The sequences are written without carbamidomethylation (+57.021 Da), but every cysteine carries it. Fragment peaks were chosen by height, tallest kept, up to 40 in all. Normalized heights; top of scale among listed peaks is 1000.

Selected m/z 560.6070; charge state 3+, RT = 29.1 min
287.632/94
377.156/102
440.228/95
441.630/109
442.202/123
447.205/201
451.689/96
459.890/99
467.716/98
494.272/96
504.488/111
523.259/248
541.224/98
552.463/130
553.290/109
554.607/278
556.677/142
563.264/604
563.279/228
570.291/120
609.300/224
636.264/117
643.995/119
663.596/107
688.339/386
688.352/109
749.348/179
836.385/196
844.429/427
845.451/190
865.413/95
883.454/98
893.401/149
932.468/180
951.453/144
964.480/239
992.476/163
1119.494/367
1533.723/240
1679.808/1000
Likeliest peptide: HRGPDWSGVFQHEK (0.90)
PTMs: none
Monoisotopic mass: 1678.7964 Da
Error: +1.6 ppm
Matched intensity: 56%
Bonds covered: 6 of 13
Observed mass: 1678.799 Da
Stretches of unproven order: H1-D5, F10-E13
Interpreted peaks:
ion	m/z
y5	688.339
y7	844.429
b5	563.264
b6	749.348
b7	836.385
b8	893.401
b8++	447.205
b9	992.476
b13	1533.723
y4-H2O	523.259
a8	865.413
a9	964.480
parent-H2O+++	554.607
parent	1679.808

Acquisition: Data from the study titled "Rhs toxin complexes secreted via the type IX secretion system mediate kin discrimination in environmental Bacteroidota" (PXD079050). The sample was prepared from Chryseobacterium nematophagum. The sample: material: culture supernatant (secreted proteins); time: overnight culture; extract: TCA precipitation. Enzyme: trypsin. The measurements were made on timsTOF HT.